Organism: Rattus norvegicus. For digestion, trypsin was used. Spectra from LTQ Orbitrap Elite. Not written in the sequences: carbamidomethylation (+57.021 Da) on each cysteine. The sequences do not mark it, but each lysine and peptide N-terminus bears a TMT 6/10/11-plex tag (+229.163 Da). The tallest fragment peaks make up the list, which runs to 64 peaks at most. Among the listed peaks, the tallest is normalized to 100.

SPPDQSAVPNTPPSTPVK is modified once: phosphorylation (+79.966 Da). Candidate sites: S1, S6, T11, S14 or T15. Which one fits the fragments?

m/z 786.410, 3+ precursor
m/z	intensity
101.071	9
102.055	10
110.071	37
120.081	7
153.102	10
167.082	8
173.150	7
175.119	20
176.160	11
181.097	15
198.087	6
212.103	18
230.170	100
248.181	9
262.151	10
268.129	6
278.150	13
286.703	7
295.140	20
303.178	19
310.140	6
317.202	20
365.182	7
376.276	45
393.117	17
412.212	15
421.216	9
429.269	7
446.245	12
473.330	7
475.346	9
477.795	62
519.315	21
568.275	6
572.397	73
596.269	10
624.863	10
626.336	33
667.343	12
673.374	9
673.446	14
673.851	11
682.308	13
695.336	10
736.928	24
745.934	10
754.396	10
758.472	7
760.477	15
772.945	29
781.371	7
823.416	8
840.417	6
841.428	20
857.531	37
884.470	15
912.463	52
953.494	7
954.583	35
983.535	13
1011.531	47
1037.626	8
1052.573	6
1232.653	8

Agreement with y7++ at 477.795, y6 at 857.531 and y7 at 954.583 is found for T11 but not for S14. There is a fit between y7++ at 477.795, y6 at 857.531 and y7 at 954.583 and T11, and none between y7++ at 477.795, y6 at 857.531 and y7 at 954.583 and T15. T11 accounts for b6 at 841.428, b7 at 912.463 and b8 at 1011.531, which S6 cannot do. The location is T11: SPPDQSAVPNT[Phospho]PPSTPVK.

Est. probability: 99%
Fragment assignments:
101.07  imm Q
212.10  int PN
230.17  tag ion
286.70  y3++
310.14  int PPD
317.20  b1
376.28  y1
393.12  int PNT[Phospho]
429.27  y6++
475.35  y2
477.80  y7++
519.32  y8-H3PO4++
572.40  y3
596.27  int PPDQSA
624.86  y10-H3PO4++
626.34  b4
673.45  y4
673.85  y10++
754.40  b5
760.48  y5
823.42  b6-H2O
841.43  b6
857.53  y6
884.47  a7
912.46  b7
954.58  y7
983.54  a8
1011.53  b8
1037.63  y8-H3PO4